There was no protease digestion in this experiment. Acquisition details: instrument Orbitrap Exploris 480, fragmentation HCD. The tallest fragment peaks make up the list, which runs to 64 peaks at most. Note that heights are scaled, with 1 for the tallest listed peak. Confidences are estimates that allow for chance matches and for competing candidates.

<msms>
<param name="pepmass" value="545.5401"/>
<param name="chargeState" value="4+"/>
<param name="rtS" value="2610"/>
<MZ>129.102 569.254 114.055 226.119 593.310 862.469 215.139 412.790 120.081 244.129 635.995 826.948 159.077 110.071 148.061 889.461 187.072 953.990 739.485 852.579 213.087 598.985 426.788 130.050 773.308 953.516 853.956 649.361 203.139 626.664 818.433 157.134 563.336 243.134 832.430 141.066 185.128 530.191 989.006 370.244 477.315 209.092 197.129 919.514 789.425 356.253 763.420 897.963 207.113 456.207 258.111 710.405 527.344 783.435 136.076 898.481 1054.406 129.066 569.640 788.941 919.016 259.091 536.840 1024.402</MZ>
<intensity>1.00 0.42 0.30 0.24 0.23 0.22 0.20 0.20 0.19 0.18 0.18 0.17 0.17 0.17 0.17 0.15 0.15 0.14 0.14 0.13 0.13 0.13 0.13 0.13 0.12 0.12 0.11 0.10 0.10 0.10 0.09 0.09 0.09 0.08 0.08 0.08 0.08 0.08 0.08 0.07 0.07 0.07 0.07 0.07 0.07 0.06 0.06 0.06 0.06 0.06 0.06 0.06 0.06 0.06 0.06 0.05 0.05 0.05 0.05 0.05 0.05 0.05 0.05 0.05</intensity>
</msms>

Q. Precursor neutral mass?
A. 2178.131 Da, from (m/z − 1.00728) × 4.

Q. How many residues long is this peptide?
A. The peptide has 20 residues.

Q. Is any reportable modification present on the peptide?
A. None to report.

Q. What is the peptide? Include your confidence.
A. IEKRIVITGDGDIDHDQALA (prob. 0.99)

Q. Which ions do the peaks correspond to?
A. 203.139 y2+ +LA, 243.134 b2+ +IE, 739.485 b6+, 370.244 b6++, 852.579 b7+ +I, 426.788 b7++, 477.315 b8++ +T, 563.336 b10++ +GD, 649.361 b12++ +GD, 763.420 b14++ +ID, 889.461 b16++ +HD, 593.310 b16+++, 635.995 b17+++ +Q, 989.006 b18++ +A, 185.128 y2-H2O+, 215.139 a2+, 110.071 immonium H